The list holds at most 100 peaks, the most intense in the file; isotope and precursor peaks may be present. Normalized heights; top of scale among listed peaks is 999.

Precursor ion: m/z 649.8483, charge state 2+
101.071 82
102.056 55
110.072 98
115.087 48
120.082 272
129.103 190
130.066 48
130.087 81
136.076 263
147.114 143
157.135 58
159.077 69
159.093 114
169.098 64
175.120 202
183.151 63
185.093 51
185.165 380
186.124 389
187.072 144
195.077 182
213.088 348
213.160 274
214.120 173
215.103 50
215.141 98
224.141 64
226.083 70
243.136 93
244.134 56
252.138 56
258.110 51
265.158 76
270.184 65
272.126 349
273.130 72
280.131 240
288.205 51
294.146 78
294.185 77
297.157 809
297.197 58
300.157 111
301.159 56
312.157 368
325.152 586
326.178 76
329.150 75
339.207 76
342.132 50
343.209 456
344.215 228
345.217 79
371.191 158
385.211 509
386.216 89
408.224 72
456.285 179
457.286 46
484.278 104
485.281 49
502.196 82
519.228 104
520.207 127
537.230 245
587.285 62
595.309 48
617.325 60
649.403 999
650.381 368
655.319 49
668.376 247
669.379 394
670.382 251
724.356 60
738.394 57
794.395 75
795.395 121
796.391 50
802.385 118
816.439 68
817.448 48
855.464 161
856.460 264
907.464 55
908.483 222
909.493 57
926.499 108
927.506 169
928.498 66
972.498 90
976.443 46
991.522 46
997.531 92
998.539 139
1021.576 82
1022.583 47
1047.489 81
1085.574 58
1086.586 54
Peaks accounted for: 147.114 y1, 655.319 y5, 802.385 y6, 972.498 y8, 1085.574 y9, 214.120 b2, 908.483 b8, 129.103 y1-H2O, 130.087 y1-NH3, 1021.576 y9-CH4SO, 186.124 a2, 120.082 F immonium, 136.076 Y immonium, 909.493 b8 iso1, 1022.583 y9-CH4SO iso1, 1086.586 y9 iso1
Proposed peptide: NVIGIFYTM[Oxidation]PK
Estimated probability: 90%
Elemental formula: C61H95N13O16S; Calculated mass: 1297.6740 Da; Cleavages seen: 6 of 10; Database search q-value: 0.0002; Source protein: Mitochondrial import inner membrane translocase subunit TIM54 (TIM54, P47045); Position in protein: 210-220; Neutral mass: 1297.682 Da

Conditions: Organism: Saccharomyces cerevisiae. Sample conditions: material: mitochondria; genotype: fmp40 deletion; method: Orbitrap Exploris 480, DDA positive mode. Digestion: trypsin. The spectra were recorded with HCD fragmentation.